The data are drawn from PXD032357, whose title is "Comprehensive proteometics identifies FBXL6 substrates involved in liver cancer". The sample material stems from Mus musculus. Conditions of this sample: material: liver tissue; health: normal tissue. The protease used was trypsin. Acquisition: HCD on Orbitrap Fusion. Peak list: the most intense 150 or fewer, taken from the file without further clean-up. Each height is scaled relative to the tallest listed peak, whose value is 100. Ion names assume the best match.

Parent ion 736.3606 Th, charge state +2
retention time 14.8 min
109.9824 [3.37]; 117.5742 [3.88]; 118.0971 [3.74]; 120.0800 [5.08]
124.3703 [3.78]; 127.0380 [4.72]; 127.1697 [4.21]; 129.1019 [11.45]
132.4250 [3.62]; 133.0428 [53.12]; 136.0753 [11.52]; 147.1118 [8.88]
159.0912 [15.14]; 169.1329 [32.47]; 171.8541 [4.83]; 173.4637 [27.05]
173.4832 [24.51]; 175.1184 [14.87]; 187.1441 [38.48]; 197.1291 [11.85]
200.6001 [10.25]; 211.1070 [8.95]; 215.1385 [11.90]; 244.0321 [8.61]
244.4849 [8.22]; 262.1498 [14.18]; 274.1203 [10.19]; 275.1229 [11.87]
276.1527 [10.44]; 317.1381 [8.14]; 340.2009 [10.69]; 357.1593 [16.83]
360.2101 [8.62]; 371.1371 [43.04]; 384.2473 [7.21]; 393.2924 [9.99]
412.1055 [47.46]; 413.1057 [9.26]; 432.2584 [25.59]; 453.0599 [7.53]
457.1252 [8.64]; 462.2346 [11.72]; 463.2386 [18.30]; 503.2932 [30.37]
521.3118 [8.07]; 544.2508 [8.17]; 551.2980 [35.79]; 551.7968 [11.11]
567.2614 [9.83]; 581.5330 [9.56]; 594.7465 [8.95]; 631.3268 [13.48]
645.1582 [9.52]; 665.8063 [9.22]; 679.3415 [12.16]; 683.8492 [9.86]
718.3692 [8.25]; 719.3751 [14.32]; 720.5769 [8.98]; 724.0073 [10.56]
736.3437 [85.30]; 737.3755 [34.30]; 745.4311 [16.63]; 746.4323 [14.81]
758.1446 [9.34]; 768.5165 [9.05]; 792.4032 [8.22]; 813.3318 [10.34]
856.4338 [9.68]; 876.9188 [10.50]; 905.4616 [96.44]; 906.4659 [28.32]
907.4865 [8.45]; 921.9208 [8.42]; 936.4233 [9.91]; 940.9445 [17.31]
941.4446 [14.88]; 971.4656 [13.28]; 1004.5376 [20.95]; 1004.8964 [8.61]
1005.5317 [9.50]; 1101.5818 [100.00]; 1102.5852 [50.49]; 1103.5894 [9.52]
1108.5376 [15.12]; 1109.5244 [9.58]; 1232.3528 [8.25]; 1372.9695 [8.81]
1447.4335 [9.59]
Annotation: 133.0428 [immonium C(cam)], 175.1184 [y1], 211.1070 [b2], 262.1498 [y2], 357.1593 [int VC[+57.0215]P], 371.1371 [b3], 432.2584 [y4], 503.2932 [y5], 551.2980 [y9^2], 551.7968 [y9^2 isotope], 567.2614 [b5], 745.4311 [y6], 746.4323 [y6 isotope], 905.4616 [y7], 906.4659 [y7 isotope], 1004.5376 [y8], 1101.5818 [y9], 1102.5852 [y9 isotope], 1103.5894 [y9 2nd isotope]
Possible peptides:
1. [-17.0265]-QVC[+57.0215]PVC[+57.0215]K[+114.0429]AGISR (confidence 99%)
PTMs: cyclisation to pyroglutamate on the N-terminus, carbamidomethylation on C3, carbamidomethylation on C6 and a diglycine remnant of ubiquitin on K7; Molecular formula: C60H102N20O19S2; Calculated mass: 1470.7072 Da; Mass error: -0.3 ppm; Intensity explained: 40%; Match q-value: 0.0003; Source protein: E3 ubiquitin-protein ligase RNF185 (Rnf185, Q91YT2); Position in protein: 74-85; Protein's organism: Mus musculus; Neutral mass: 1470.707 Da